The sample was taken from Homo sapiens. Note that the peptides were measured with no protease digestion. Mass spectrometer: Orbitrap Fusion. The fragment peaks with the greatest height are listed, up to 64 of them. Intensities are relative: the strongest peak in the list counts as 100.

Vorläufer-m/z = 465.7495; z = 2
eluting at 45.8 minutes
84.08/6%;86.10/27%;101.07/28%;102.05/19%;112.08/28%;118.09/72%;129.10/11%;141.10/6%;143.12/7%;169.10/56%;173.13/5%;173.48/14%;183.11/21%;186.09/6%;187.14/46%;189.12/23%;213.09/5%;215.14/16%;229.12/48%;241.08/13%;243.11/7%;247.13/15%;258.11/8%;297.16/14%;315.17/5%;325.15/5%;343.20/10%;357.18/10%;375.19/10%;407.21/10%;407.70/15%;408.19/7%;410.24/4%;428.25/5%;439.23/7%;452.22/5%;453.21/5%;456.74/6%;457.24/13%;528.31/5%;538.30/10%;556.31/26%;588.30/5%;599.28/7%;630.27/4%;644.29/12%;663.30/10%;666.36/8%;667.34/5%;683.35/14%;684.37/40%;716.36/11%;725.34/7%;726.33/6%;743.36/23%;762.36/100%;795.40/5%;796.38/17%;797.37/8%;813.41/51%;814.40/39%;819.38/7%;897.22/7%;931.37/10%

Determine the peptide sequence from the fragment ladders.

A precursor at m/z 465.7495 with charge 2+ means a neutral mass of 929.484 Da.

We read the y series from the C-terminus, starting from water plus a proton (19.018):
y1 118.09: +99.07 = V
y2 247.13: +129.04 = E
y3 375.19: +128.06 = Q
y(n) 588.30: +213.11 = a gap (could be G + R, or N + V, in either order)
y(n) 716.36: +128.06 = Q
Last y ion to MH+: 214.13 = a gap (could be L/I + T, in either order)

For the b series, read from the N-terminus and start from a proton (1.007):
b2 215.14: +214.13 = a gap (could be L/I + T, in either order)
b3 343.20: +128.06 = Q
b(n) 457.24: +114.04 = maybe N, or G + G
b(n) 556.31: +99.07 = V
b(n) 684.37: +128.06 = Q
b(n) 813.41: +129.04 = E
From the final b ion to the full peptide (MH+, water subtracted): 99.07 = V

Putting the steps together: <214.13>Q<114.04>VQEV. This is not a full sequence.

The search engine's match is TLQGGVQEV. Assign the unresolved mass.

214.13: TL, 214.132 by calculation
114.04: GG, 114.043 by calculation
Calculated mass 929.482 Da; observed 929.484 Da.

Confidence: confident, 99%
Peak annotations:
86.10 Imm-L/I
101.07 Imm-Q
102.05 Imm-E
118.09 y1
186.09 internal QG
187.14 a2
215.14 b2
229.12 y2-H2O
243.11 internal QGG
247.13 y2
258.11 internal QE
343.20 b3
357.18 y3-H2O
375.19 y3
439.23 b5-H2O
456.74 p-H2O(2+)
457.24 b5
528.31 a6
538.30 b6-H2O
556.31 b6
588.30 y6
666.36 b7-H2O
667.34 b7-NH3
684.37 b7
716.36 y7
795.40 b8-H2O
796.38 b8-NH3
813.41 b8